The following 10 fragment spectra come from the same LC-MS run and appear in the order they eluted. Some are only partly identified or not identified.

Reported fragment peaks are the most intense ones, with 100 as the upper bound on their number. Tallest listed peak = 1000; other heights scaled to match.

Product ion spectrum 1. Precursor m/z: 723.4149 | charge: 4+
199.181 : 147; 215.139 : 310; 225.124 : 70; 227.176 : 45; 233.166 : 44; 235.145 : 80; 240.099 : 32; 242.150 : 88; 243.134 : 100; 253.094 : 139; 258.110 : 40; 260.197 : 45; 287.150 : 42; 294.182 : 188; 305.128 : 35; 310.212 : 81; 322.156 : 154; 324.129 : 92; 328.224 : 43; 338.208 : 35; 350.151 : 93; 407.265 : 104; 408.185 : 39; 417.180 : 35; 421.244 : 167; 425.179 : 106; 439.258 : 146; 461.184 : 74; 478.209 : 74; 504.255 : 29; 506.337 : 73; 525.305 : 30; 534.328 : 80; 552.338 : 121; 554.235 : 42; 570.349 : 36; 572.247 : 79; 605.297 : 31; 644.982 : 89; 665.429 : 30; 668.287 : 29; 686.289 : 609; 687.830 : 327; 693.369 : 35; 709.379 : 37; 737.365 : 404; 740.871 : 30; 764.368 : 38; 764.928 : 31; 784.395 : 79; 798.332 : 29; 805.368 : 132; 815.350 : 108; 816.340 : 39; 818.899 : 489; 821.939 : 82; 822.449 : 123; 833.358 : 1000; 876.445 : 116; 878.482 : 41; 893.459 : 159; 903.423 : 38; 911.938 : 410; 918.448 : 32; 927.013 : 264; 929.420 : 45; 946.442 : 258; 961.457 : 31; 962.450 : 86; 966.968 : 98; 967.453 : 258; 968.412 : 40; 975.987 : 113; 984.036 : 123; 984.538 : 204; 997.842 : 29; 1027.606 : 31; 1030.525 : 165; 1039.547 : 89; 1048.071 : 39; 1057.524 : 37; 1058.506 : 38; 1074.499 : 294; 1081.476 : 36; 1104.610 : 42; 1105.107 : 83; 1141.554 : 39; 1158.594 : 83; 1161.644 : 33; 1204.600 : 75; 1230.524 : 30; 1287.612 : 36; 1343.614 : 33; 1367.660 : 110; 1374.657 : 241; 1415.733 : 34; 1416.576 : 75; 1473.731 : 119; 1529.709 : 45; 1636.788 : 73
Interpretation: ELLTIIIQNPLNIGHGHGPLNLWSIK
Conf.: 90%
Marked peaks:
ion	m/z
a2	215.139
b2-H2O	225.124
b2	243.134
y2	260.197
a3	328.224
b3-H2O	338.208
b4-H2O	439.258
b5-H2O	552.338
b5	570.349
b6-H2O	665.429
y14²⁺	764.928
y15²⁺	821.939
y16²⁺	878.482
y17²⁺	927.013
y18²⁺	984.036
y18²⁺ iso1	984.538
y9	1027.606
y19-NH3²⁺	1039.547
y19²⁺	1048.071
y20²⁺	1104.610
y20²⁺ iso1	1105.107
y13	1415.733

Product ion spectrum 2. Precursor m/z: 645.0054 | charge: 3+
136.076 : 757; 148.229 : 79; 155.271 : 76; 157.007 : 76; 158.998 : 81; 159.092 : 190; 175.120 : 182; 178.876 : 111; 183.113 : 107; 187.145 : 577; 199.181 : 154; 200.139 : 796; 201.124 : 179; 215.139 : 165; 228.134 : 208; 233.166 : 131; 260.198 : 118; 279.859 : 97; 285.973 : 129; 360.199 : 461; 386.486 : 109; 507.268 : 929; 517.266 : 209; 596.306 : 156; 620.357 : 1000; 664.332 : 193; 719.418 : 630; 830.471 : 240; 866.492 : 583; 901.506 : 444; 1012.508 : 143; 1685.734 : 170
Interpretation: NLLSFNTNYFVIFANR
Conf.: 90%
Marked peaks:
ion	m/z
Y immonium	136.076
y1	175.120
int LS-H2O	183.113
a2	200.139
int LS	201.124
b2	228.134
y3	360.199
y4	507.268
y5	620.357
y6	719.418
y7	866.492
y8-NH3	1012.508

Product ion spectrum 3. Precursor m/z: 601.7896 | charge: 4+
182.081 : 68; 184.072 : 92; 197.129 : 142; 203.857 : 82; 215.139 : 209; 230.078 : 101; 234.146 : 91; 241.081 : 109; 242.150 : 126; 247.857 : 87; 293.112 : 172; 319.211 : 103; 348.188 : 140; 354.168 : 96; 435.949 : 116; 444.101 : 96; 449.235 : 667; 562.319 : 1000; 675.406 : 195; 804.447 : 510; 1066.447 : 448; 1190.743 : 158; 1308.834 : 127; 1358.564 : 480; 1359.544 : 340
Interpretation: NDDNIDHEIYELQEILTNSK at M+1
Conf.: 90%
Marked peaks:
ion	m/z
int LT-H2O	197.129
int LT	215.139
b2	230.078
y2	234.146
int LQ	242.150
int YE	293.112
y3	348.188
y4	449.235
y5	562.319
y6	675.406
y7	804.447
b9	1066.447
b11	1358.564

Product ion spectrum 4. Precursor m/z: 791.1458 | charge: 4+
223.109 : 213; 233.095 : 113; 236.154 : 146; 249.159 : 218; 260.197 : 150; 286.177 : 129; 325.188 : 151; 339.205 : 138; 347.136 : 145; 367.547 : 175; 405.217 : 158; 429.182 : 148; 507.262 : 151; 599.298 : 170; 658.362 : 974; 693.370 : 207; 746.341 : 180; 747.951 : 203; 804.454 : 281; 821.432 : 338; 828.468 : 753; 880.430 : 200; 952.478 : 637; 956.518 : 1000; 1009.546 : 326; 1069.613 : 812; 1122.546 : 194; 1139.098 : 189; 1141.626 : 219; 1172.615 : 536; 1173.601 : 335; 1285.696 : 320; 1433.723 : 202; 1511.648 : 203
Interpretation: LYQPLNAYSYNSDSLFLYDFSRPFIK
Conf.: 60%
Marked peaks:
ion	m/z
a2	249.159
y2	260.197
b3	405.217
y8	1009.546
y9	1172.615
y10	1285.696

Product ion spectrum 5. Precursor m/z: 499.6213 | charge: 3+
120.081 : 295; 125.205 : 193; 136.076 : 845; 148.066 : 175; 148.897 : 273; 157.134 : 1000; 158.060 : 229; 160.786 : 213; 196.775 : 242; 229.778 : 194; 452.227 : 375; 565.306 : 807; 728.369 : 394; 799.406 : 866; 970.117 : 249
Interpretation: ALLSSLIAYLNYR
Conf.: 90%
Marked peaks:
ion	m/z
Y immonium	136.076
a2	157.134
y3	452.227
y4	565.306
y5	728.369
y6	799.406

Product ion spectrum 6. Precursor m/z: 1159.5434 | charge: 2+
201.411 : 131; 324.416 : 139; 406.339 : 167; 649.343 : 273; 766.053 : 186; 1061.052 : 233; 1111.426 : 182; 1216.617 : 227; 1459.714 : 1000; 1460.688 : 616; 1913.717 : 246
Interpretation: MDEQELINEGYYAIFGAAGAR
Conf.: 60%
Marked peaks:
ion	m/z
y7	649.343
y12	1216.617
y14	1459.714

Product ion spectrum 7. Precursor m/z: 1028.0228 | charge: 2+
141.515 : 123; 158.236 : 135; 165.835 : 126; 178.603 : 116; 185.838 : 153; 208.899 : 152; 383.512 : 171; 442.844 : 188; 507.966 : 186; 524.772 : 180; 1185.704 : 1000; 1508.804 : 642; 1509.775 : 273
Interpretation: GMMNIC[Carbamidomethyl]YPVISIESILSK
Conf.: 60%
Marked peaks:
ion	m/z
y11	1185.704
y13	1508.804

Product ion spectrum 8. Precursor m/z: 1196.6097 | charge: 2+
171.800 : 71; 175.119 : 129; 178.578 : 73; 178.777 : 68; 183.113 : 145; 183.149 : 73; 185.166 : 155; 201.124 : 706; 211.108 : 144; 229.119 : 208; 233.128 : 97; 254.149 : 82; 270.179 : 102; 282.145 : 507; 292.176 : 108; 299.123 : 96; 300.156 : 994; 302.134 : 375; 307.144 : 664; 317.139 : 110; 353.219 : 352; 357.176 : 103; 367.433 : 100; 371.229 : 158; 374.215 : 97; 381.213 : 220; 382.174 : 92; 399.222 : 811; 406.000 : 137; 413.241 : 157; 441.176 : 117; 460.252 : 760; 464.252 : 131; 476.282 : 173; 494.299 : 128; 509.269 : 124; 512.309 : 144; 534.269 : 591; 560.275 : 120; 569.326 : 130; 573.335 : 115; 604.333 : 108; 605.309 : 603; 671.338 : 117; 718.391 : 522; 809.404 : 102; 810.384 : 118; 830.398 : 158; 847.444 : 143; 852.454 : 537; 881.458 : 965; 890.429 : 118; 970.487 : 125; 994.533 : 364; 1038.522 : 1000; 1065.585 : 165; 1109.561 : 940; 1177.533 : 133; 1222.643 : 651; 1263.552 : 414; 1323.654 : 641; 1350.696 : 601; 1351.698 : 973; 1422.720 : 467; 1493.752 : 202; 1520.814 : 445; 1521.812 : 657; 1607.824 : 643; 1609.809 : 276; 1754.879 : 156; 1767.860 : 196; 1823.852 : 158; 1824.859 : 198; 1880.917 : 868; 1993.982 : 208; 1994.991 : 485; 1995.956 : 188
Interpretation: EVAVLGGGDTAVEEAIYLANIC[Carbamidomethyl]K
Conf.: 99%
Marked peaks:
ion	m/z
a2	201.124
b2-H2O	211.108
b2	229.119
int VAV	270.179
b3-H2O	282.145
b3	300.156
y2	307.144
a4	371.229
b4-H2O	381.213
b4	399.222
b5-H2O	494.299
b5	512.309
y4	534.269
b6	569.326
y5	605.309
y6	718.391
y7	881.458
b11	970.487
y8	994.533
y20-NH3²⁺	1038.522
y9	1065.585
y11	1323.654
y12	1422.720
y13	1493.752
y17	1823.852
y17 iso1	1824.859
y18	1880.917
y19	1993.982
y19 iso1	1994.991
Another precursor seems to contribute: SVDMGFFSGIQLAGETFQSTLR (2+, m/z 1196.09): y1 175.119, b3 302.134, y4 476.282, y7 852.454, y10 1109.561, y11 1222.643, y12 1350.696, y14 1520.814

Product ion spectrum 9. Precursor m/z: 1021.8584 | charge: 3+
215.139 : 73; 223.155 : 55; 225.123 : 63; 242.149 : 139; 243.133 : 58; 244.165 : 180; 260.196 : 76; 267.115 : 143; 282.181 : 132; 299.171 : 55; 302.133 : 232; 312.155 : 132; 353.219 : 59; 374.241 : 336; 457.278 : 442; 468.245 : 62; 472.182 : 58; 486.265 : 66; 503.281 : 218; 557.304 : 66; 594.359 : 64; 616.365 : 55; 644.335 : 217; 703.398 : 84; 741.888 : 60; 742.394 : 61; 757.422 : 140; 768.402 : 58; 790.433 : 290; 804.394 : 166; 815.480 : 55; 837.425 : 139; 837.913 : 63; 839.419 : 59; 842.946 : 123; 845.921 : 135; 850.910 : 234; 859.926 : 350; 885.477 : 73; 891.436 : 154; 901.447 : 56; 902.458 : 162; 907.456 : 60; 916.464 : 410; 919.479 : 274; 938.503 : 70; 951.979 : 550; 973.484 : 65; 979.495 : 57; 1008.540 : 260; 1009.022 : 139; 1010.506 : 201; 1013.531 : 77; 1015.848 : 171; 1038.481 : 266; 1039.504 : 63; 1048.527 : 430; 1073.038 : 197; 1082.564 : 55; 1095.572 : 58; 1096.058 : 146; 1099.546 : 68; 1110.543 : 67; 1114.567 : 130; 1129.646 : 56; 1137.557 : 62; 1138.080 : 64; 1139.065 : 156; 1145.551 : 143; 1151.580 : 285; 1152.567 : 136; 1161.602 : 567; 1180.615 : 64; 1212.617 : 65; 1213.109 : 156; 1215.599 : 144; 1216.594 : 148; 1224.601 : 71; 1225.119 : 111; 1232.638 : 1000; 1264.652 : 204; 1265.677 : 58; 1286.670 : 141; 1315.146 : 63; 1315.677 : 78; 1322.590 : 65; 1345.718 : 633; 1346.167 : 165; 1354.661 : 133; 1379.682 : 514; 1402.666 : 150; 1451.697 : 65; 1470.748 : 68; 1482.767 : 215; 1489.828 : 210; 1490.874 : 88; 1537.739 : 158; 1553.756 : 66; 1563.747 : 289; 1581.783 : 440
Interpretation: ERELFESFLLDTTHLALEESSLENLK
Conf.: 99%
Marked peaks:
ion	m/z
int EL-CO	215.139
int EL-H2O	225.123
int EL	243.133
y2	260.196
y3	374.241
y4-NH3	486.265
y4	503.281
y5	616.365
y6	703.398
y13²⁺	741.888
y13²⁺ iso1	742.394
y7	790.433
b6	804.394
y15²⁺	842.946
b14-H2O²⁺	850.910
b14²⁺	859.926
b7	891.436
y8-H2O	901.447
y8-NH3	902.458
b15-H2O²⁺	907.456
b15²⁺	916.464
y8	919.479
b16²⁺	951.979
b17²⁺	1008.540
y18²⁺	1013.531
precursor-H2O³⁺	1015.848
b8	1038.481
y9	1048.527
b18²⁺	1073.038
b19²⁺	1137.557
b9	1151.580
y10	1161.602
y11-NH3	1215.599
y11-NH3 iso1	1216.594
b21²⁺	1224.601
y11	1232.638
b10	1264.652
y12	1345.718
b11	1379.682
b24²⁺	1402.666
y13	1482.767
b13-H2O	1563.747
b13	1581.783

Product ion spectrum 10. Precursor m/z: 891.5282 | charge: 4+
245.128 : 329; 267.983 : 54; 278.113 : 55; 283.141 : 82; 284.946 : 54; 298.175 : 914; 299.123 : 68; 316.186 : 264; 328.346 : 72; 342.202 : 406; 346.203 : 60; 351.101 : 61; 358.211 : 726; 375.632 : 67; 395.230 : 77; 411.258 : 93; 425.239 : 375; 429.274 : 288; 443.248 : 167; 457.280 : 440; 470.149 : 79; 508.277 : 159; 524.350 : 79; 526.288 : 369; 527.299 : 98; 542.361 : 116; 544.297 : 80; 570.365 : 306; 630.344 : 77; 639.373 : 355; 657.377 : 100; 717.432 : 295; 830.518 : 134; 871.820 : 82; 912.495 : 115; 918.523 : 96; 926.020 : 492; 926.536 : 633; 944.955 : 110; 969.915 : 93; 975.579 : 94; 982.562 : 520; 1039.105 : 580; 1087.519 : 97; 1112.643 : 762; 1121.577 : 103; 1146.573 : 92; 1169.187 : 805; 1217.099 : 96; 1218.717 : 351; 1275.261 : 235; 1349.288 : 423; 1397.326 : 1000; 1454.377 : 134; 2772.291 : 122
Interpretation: DILTTLLPFLVLFLIFYFLIVRPQRQQQK
Conf.: 90%
Marked peaks:
ion	m/z
int PF	245.128
int LTT-H2O	298.175
int LTT	316.186
b3	342.202
int LPF	358.211
b4-H2O	425.239
b4	443.248
int PFLV	457.280
b5-H2O	526.288
b5	544.297
int PFLVL	570.365
b6-H2O	639.373
b6	657.377
int PFLVLF	717.432
y7	912.495
y14²⁺	926.020
y15²⁺	982.562
y16²⁺	1039.105
y17²⁺	1112.643
y18²⁺	1169.187
y19²⁺	1218.717
y20²⁺	1275.261
y22²⁺	1397.326

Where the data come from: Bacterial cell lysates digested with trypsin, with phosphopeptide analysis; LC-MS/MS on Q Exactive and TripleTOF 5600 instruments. Conditions of this sample: organism: Helicobacter pylori. Protein digestion was performed with trypsin.